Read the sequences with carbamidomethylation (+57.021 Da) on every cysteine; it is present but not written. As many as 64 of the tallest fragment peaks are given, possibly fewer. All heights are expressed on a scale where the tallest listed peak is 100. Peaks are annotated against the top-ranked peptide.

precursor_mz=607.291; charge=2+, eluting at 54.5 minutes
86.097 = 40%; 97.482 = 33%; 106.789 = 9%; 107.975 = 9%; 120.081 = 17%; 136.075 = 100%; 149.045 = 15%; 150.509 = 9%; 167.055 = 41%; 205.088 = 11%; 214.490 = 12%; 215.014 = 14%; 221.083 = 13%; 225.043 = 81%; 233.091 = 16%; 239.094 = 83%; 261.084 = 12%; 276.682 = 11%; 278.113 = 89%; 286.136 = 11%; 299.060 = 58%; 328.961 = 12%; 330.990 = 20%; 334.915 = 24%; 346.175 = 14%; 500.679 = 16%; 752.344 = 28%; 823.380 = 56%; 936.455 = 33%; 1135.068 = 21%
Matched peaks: 136.075 Y immonium | 278.113 b2 | 823.380 y7 | 86.097 L/I immonium | 936.455 y8 | 752.344 y6 | 120.081 F immonium | 261.084 b2-17
Possible sequences:
- YNIADDDFIK (prob. 0.90)
Formula: C55H80N12O19
Calculated mass: 1212.5663 Da
Explained intensity: 41%
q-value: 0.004
From protein: Jacalin-type lectin domain-containing protein (GSPATT00005753001, A0BVE0)
Location: 84-93
Protein's organism: Paramecium tetraurelia
Neutral mass: 1212.567 Da
Residues the ladder does not order: Y1-N2, D5-K10

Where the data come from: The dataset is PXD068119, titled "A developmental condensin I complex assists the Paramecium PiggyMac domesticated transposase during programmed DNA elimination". The sample was obtained from Paramecium tetraurelia. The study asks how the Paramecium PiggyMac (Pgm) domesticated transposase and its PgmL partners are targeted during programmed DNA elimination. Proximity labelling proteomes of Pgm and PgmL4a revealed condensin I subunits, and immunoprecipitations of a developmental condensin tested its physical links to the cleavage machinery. Proximity-labelled proteins separated in gel; plugs destained, reduced (DTT), alkylated (IAA), trypsin digested, ZipTip desalted; nano-LC C18 98-min gradient on Q Exactive Plus, positive mode, Top20 HCD DDA. Enzyme used for proteolysis: trypsin.